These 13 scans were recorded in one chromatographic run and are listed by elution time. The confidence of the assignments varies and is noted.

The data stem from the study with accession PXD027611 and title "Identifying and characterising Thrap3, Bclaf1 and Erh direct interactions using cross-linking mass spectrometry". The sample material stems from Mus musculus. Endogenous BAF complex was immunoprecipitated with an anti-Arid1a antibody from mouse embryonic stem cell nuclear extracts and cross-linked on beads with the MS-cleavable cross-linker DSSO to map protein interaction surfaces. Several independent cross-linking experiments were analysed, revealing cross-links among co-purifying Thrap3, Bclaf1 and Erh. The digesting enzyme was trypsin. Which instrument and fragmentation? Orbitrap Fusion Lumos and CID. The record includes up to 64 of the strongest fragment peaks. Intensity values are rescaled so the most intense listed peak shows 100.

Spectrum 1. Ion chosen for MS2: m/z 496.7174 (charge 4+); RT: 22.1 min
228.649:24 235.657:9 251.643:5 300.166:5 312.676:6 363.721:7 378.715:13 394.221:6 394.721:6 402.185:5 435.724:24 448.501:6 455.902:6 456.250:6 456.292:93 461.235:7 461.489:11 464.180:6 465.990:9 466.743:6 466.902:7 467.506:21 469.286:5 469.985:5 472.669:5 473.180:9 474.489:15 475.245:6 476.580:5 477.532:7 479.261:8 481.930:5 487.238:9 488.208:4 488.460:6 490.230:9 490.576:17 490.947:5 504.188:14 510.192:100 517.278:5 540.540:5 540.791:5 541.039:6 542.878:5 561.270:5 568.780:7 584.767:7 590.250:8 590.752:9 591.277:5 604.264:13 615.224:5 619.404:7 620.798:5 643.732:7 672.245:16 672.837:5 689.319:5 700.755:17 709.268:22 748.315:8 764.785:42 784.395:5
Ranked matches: unidentified

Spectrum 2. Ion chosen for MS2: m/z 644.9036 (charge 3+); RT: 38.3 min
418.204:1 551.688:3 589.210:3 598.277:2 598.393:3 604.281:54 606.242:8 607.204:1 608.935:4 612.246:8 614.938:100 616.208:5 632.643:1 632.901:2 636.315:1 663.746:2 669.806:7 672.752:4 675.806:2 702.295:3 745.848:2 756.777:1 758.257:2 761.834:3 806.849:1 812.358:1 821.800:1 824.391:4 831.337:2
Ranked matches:
- SGEEGEIEDDES[+79.9663]GTENR (prob. 0.50)
- SGEEGEIEDDESGT[+79.9663]ENR (prob. 0.25)
Ions assigned for the first candidate: {"612.25": "precursor-H3PO4+++", "616.21": "y10++", "672.75": "y11++", "702.30": "b7+", "589.21": "b6+", "551.69": "y9++", "831.34": "b8+", "663.75": "y11-H2O++", "607.20": "y10-H2O++", "418.20": "y3+", "756.78": "y13-H2O++"}

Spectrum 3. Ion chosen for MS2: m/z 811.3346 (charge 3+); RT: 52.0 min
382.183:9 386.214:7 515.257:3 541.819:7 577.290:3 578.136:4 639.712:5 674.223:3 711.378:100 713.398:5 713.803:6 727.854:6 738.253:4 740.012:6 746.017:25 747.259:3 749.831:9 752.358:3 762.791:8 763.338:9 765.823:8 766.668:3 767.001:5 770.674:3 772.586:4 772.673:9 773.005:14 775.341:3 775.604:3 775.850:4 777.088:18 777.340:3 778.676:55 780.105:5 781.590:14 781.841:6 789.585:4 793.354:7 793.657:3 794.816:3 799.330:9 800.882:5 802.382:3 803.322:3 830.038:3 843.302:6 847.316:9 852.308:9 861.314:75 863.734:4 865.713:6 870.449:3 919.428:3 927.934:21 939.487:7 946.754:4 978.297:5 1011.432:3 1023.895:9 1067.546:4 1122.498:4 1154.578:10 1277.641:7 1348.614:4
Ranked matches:
- S[+79.9663]RSS[+79.9663]PSTDHYSQEVPVEPNR (prob. 0.70)
- SRS[+79.9663]S[+79.9663]PSTDHYSQEVPVEPNR (prob. 0.15)
- S[+79.9663]RS[+79.9663]SPSTDHYSQEVPVEPNR (prob. 0.10)
Ions assigned for the first candidate: {"711.38": "y6+", "861.31": "b14++", "778.68": "precursor-H3PO4+++", "927.93": "y16++", "1154.58": "y10+", "1023.90": "b17++", "852.31": "b14-H2O++", "762.79": "b13-H3PO4++", "386.21": "y3+", "939.49": "y8+", "727.85": "y12++", "639.71": "b10++", "978.30": "b8+", "738.25": "b12-H2O++", "578.14": "b4+", "1067.55": "y9+", "674.22": "b11-H2O++", "919.43": "y16-NH3++", "515.26": "y4+", "1011.43": "y17++", "747.26": "b12++"}

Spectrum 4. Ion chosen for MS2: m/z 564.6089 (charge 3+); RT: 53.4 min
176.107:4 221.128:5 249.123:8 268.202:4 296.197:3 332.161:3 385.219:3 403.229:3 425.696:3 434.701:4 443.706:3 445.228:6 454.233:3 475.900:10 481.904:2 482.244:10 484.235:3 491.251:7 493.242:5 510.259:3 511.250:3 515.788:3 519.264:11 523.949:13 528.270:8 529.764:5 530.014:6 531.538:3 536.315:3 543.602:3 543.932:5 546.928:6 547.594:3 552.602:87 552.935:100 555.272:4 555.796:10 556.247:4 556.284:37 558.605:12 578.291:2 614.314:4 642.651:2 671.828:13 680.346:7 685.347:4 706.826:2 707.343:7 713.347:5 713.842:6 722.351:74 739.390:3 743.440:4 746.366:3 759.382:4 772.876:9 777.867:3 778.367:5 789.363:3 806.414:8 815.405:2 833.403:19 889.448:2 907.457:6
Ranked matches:
- FTTN[+0.9840]ANHVVFNGAGNK (prob. 0.70)
- FTTNAN[+0.9840]HVVFNGAGNK (prob. 0.10)
Ions assigned for the first candidate: {"722.35": "y14++", "671.83": "y13++", "558.61": "precursor-H2O+++", "772.88": "y15++", "249.12": "b2+", "806.41": "y8+", "707.34": "y7+", "713.84": "y14-NH3++", "221.13": "a2+", "713.35": "y14-H2O++", "493.24": "b9++", "434.70": "b8-H2O++", "614.31": "y12++", "443.71": "b8++", "332.16": "b3-H2O+", "484.24": "b9-H2O++", "481.90": "y14+++"}

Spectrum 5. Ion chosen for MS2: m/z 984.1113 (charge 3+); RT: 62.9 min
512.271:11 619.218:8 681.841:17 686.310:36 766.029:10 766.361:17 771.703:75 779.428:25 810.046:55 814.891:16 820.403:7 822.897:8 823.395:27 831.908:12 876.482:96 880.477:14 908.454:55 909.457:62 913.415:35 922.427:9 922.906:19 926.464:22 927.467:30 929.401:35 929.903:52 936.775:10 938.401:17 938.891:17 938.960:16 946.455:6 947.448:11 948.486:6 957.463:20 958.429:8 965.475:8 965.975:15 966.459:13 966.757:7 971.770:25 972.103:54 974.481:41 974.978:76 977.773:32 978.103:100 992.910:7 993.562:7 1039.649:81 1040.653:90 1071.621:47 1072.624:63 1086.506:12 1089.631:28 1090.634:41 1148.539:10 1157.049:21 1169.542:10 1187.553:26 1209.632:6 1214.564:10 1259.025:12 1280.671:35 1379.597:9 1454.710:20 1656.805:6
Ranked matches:
- QFMDDQAAEREHEREEFQQEIQR via the M+1 peak (prob. 0.90)
Ions assigned: {"978.10": "precursor-NH3+++", "977.77": "precursor-H2O+++", "1157.05": "y18++", "957.46": "y14++", "681.84": "y10++", "814.89": "y12++", "1259.03": "b20-NH3++", "1148.54": "y18-NH3++", "1214.56": "y19++", "1379.60": "b22-NH3++", "619.22": "b5-H2O+", "992.91": "b16-NH3++", "948.49": "y7+"}

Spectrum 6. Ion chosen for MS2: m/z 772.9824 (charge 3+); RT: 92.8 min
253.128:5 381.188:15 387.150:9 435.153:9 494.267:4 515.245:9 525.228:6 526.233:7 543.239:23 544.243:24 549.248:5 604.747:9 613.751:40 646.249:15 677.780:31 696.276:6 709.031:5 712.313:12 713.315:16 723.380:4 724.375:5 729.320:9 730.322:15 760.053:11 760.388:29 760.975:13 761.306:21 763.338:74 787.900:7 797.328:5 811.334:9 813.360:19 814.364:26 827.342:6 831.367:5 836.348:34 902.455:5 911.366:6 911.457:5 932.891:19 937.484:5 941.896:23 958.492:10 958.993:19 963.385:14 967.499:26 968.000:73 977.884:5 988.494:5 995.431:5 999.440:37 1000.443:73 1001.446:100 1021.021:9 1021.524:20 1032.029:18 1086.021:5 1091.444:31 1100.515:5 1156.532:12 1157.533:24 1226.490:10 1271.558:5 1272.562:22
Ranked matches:
- N[+0.9840]SMTPNPGYQPSMNTSDMMGR (prob. 0.85)
Ions assigned: {"613.75": "y11++", "836.35": "y15++", "677.78": "y12++", "1091.44": "b10+", "941.90": "y17++", "932.89": "y17-H2O++", "646.25": "b6+", "963.39": "b9+", "1226.49": "y11+", "604.75": "y11-H2O++", "435.15": "b4+", "696.28": "y6+", "911.37": "y8+", "827.34": "y15-H2O++", "797.33": "y7+"}

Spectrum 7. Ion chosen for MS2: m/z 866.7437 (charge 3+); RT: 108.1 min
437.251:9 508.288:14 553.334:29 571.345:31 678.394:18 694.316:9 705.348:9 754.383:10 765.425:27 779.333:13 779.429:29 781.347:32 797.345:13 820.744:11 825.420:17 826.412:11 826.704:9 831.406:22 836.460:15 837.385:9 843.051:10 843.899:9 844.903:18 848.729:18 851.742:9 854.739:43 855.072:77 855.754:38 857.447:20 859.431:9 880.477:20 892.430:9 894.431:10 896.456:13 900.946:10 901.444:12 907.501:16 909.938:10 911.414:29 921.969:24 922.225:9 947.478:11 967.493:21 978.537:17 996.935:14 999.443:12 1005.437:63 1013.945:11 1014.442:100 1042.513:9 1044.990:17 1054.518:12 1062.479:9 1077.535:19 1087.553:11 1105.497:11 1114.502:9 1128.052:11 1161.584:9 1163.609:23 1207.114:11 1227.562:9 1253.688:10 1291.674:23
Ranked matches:
- MAAT[+79.9663]AGGGP[+15.9949]GAAAGAVGAGGAAAASGLAVYR (prob. 0.70)
- M[+15.9949]AAT[+79.9663]AGGGPGAAAGAVGAGGAAAASGLAVYR (prob. 0.20)
Ions assigned for the first candidate: {"765.43": "y7+", "1291.67": "y15+", "1163.61": "y13+", "678.39": "y6+", "978.54": "y10+", "907.50": "y9+", "836.46": "y8+", "508.29": "y4+", "437.25": "y3+"}

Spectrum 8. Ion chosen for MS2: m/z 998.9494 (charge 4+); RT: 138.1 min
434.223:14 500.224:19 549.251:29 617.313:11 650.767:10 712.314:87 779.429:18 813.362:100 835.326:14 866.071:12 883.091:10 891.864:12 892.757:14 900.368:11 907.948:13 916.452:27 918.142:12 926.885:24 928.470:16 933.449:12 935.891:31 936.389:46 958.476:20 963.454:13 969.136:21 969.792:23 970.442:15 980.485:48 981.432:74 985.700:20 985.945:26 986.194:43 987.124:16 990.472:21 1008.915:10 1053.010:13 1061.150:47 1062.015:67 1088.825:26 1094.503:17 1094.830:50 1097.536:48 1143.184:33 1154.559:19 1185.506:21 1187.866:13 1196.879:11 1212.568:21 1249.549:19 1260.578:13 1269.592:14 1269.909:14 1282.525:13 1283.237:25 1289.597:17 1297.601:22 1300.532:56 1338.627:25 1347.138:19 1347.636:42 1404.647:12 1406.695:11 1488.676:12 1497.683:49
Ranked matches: no reliable match

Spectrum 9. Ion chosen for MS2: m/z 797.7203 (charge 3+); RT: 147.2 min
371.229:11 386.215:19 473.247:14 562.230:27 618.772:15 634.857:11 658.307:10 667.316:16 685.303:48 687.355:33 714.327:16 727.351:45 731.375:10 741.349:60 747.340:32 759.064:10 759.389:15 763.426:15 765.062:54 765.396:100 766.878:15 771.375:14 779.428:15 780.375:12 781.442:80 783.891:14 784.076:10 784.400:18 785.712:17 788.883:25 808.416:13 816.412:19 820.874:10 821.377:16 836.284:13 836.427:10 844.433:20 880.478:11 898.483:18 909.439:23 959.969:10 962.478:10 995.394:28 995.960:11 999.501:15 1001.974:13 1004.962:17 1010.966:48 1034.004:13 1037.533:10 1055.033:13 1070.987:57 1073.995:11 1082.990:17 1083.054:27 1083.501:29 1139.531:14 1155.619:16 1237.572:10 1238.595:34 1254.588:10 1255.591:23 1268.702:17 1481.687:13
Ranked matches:
- LIGSPPWFGSLIQGS[+79.9663]PNSSPNR (prob. 0.90)
Ions assigned: {"765.40": "precursor-H3PO4+++ isotope", "765.06": "precursor-H3PO4+++", "1010.97": "y18++", "747.34": "y14++", "1083.50": "y20++ isotope", "995.39": "y9+", "562.23": "y10++", "386.22": "y3+", "898.48": "b8+", "1268.70": "b12+", "1082.99": "y20++", "821.38": "y15++ isotope", "1155.62": "b11+", "618.77": "y11++", "473.25": "y4+", "1139.53": "y21++", "771.38": "y7+", "1034.00": "y20-H3PO4++", "1074.00": "y20-H2O++", "371.23": "b4+", "880.48": "b8-H2O+", "820.87": "y15++"}

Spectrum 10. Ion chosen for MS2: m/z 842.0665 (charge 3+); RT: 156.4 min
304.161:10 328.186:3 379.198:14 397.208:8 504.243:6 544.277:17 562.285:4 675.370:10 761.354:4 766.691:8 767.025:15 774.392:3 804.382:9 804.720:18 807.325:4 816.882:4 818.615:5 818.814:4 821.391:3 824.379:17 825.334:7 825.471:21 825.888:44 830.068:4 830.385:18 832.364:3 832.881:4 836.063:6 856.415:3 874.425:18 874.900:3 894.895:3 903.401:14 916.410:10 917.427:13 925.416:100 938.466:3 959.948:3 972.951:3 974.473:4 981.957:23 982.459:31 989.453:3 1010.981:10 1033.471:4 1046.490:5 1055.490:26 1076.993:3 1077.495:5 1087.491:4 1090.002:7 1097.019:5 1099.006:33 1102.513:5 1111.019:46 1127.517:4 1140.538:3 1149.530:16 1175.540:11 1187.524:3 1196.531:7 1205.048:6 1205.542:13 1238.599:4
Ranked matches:
- ALTSFLPAPTQLS[+79.9663]QDQLEAEER (prob. 0.30)
- ALTS[+79.9663]FLPAPTQLSQDQLEAEER (prob. 0.05)
- ALTSFLPAPT[+79.9663]QLSQDQLEAEER (prob. 0.05)
Ions assigned for the first candidate: {"1111.02": "y19-H2O++", "874.43": "y7+", "304.16": "y2+", "504.24": "y4+", "836.06": "precursor-H2O+++", "856.42": "y7-H2O+", "989.45": "y8+"}

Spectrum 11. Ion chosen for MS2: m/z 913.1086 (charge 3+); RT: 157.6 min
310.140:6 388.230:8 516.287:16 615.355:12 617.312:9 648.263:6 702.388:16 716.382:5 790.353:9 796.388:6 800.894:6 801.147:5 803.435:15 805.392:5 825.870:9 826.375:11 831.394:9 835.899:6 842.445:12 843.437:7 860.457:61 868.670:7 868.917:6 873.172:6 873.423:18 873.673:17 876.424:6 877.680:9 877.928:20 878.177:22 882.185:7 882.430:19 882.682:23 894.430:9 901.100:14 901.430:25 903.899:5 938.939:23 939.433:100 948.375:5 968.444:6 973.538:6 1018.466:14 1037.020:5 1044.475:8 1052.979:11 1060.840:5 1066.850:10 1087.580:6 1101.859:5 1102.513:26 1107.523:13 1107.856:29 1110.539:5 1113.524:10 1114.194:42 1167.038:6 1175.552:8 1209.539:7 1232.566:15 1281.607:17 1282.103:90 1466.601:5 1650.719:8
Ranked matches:
- M[+15.9949]GSENLN[+0.9840]GQLEEFLANIGTSVQNVR (prob. 0.80)
Ions assigned: {"860.46": "y8+", "516.29": "y4+", "702.39": "y6+", "803.44": "y7+", "615.36": "y5+", "842.45": "y8-H2O+", "1650.72": "b15+", "388.23": "y3+", "843.44": "y8-NH3+", "1087.58": "y10+", "648.26": "b6+", "973.54": "y9+", "1466.60": "b13+", "948.38": "b9+", "1037.02": "y19-NH3++"}

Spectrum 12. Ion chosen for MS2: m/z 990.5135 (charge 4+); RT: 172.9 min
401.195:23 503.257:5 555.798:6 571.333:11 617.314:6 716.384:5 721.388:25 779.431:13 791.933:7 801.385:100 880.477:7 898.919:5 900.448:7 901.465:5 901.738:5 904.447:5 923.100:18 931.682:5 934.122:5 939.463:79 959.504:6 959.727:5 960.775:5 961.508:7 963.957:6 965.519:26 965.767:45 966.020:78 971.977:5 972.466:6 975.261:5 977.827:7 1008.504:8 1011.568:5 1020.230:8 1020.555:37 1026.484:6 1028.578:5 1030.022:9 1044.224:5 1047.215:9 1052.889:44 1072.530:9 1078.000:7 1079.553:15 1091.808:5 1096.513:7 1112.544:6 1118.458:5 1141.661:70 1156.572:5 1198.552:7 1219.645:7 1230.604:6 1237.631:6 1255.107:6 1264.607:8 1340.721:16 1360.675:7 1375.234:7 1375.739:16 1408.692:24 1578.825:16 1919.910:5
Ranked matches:
- QEVGPPLPPLLPPLIAT[+79.9663]PPRSSQTLS[+79.9663]PLVPNSGPSSR via the M+2 peak (prob. 0.60)
- QEVGPPLPPLLPPLIAT[+79.9663]PPRSSQT[+79.9663]LSPLVPNSGPSSR via the M+2 peak (prob. 0.10)
- QEVGPPLPPLLPPLIAT[+79.9663]PPRSS[+79.9663]QTLSPLVPNSGPSSR via the M+2 peak (prob. 0.05)
- QEVGPPLPPLLPPLIAT[+79.9663]PPRS[+79.9663]SQTLSPLVPNSGPSSR via the M+2 peak (prob. 0.05)
Ions assigned for the first candidate: {"801.39": "y8+", "939.46": "y26+++", "966.02": "precursor-H3PO4++++ 2nd isotope", "1141.66": "b11+", "965.77": "precursor-H3PO4++++ isotope", "965.52": "precursor-H3PO4++++", "721.39": "b7+", "1408.69": "y26++", "401.20": "y8++", "1375.74": "b26-H3PO4++ isotope", "1578.83": "b29++", "1340.72": "b25++", "1079.55": "y30+++", "1072.53": "y20++", "1375.23": "b26-H3PO4++", "900.45": "y9+", "1198.55": "y22++", "555.80": "y11++", "1028.58": "b10+", "503.26": "y5+"}

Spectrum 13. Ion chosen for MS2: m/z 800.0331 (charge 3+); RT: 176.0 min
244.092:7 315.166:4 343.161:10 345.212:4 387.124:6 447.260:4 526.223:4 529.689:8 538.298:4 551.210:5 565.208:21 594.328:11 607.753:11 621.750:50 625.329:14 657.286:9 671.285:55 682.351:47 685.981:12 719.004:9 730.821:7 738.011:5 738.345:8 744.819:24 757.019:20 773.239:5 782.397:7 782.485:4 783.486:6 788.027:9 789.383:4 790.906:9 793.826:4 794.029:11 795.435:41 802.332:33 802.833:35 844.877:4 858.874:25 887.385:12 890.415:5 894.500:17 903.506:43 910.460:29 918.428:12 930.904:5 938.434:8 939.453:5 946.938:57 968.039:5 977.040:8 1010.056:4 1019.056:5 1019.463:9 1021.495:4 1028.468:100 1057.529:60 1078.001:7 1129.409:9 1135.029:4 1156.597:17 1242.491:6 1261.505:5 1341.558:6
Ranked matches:
- SGGVY[+79.9663]GGDEVGALVFDIGSYTVR (prob. 0.85)
Ions assigned: {"1057.53": "y9+", "682.35": "y6+", "795.44": "y7+", "910.46": "y8+", "1156.60": "y10+", "625.33": "y5+", "794.03": "precursor-H2O+++", "1129.41": "b12+", "1242.49": "b13+", "1341.56": "b14+", "538.30": "y4+"}